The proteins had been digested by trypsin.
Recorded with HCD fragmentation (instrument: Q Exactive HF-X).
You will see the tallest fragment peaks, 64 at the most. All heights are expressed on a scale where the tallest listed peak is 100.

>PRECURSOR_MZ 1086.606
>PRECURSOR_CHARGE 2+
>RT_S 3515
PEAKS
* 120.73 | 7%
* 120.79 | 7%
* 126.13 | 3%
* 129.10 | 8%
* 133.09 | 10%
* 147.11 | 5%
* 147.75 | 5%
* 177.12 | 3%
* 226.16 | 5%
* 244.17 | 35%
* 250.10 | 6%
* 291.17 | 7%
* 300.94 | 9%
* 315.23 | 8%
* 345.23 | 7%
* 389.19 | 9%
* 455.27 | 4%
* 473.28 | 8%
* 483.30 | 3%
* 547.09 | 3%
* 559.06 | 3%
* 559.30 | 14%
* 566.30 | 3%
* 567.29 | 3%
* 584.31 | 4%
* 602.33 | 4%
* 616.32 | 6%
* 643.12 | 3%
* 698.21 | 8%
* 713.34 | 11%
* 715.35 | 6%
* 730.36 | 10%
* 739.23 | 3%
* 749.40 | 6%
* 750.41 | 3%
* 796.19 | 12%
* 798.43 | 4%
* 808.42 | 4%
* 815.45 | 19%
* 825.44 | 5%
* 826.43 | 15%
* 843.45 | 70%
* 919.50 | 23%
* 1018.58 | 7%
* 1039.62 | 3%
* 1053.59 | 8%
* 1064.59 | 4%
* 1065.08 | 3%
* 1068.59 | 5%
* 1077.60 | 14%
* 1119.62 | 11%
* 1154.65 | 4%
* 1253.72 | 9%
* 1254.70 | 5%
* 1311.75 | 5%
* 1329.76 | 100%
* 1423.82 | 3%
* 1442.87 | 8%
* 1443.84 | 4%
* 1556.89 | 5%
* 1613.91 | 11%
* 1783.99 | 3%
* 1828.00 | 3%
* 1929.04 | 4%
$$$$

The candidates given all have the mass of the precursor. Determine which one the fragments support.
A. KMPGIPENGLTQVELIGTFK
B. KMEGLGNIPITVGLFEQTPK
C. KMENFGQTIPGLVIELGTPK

The answer is B.

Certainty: secure
Assignments: 147.11 -> y1; 244.17 -> y2; 473.28 -> y4; 602.33 -> y5; 749.40 -> y6; 919.50 -> y8; 1018.58 -> y9; 1119.62 -> y10; 1329.76 -> y12; 1556.89 -> y14; 1613.91 -> y15; 389.19 -> b3; 559.30 -> b5; 616.32 -> b6; 730.36 -> b7; 843.45 -> b8; 1053.59 -> b10; 1154.65 -> b11; 1253.72 -> b12; 1423.82 -> b14; 1828.00 -> b17; 1929.04 -> b18; 129.10 -> y1-H2O; 226.16 -> y2-H2O; 455.27 -> y4-H2O; 584.31 -> y5-H2O; 1311.75 -> y12-H2O; 713.34 -> b7-NH3; 825.44 -> b8-H2O; 826.43 -> b8-NH3; 815.45 -> a8; 1077.60 -> parent-H2O^2